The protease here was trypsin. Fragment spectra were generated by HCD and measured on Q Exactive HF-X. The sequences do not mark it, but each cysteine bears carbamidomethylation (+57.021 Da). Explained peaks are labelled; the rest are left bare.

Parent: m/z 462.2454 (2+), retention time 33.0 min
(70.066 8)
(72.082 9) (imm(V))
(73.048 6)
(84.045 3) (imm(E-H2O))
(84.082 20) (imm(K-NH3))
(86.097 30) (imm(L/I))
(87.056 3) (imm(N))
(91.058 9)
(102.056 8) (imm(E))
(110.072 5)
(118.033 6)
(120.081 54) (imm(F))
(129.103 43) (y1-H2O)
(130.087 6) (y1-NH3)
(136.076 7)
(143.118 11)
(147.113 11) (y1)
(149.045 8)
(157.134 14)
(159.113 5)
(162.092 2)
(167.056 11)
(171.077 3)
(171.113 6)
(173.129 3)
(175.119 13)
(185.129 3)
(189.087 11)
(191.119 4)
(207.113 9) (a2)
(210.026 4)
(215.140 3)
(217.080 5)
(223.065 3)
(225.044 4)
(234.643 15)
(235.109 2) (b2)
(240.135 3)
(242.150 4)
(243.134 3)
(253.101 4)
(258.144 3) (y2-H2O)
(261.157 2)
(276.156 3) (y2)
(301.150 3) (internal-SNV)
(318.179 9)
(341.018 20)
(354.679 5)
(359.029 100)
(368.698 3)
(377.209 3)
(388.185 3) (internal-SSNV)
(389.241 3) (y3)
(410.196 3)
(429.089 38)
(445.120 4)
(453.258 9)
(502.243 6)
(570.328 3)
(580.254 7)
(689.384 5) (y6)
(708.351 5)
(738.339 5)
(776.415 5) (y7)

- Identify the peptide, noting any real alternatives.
  FSSNVIEK (prob. 0.98)